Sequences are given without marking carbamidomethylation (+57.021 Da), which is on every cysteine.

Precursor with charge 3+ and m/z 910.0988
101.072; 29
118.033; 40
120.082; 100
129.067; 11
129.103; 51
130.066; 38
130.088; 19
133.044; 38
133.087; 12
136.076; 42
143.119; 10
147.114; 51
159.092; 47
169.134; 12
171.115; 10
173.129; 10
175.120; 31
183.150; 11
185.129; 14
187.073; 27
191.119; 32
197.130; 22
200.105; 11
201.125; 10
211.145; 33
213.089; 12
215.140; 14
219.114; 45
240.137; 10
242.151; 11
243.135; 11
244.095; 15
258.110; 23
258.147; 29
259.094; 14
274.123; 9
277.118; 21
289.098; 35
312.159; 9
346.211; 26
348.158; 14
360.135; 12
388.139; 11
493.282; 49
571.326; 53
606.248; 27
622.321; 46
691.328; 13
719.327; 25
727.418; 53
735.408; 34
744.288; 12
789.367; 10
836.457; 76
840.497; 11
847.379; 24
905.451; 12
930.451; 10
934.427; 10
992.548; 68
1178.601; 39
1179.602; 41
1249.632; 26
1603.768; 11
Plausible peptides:
  AFEEQ(deam)LQSWCQAAGEGVTLEFAQK | 0.99
Calculated monoisotopic mass: 2727.2486 Da; Precursor mass error: +9.5 ppm; Intensity explained: 72%; Species: Homo sapiens; Observed mass: 2727.275 Da; Residues whose order the peaks leave open: A1-F2, E4-Q5, W9-A12, G14-E15, G16-V17, A22-Q23
Annotated peaks:
  101.072 imm(Q)
  120.082 imm(F)
  129.067 int. AG
  129.103 y(1)-H2O
  130.088 y(1)-NH3
  133.044 imm(C(cam))
  147.114 y(1)
  159.092 imm(W)
  173.129 int. VT-CO
  187.073 int. GE
  191.119 a(2)
  197.130 int. TL-H2O
  200.105 int. QA
  201.125 int. VT
  215.140 int. TL
  219.114 b(2)
  242.151 int. LQ
  243.135 int. Q(deam)L
  244.095 int. GEG
  258.110 int. AGE
  258.147 y(2)-NH3
  259.094 int. EE
  274.123 int. SW
  277.118 int. FE
  289.098 int. CQ
  346.211 y(3)
  348.158 b(3)
  360.135 int. CQA
  388.139 int. EEQ(deam)
  493.282 y(4)
  606.248 b(5)
  622.321 y(5)
  719.327 b(6)
  735.408 y(6)
  836.457 y(7)
  847.379 b(7)
  934.427 b(8)
  992.548 y(9)
  1178.601 y(11)
  1179.602 y(11) isotope
  1249.632 y(12)

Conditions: Species sampled: Homo sapiens. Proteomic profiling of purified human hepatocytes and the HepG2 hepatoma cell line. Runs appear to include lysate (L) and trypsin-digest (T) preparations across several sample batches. Experimental condition: method: Q Exactive, LC-MS/MS. The proteins had been digested by trypsin. Fragmentation technique: HCD.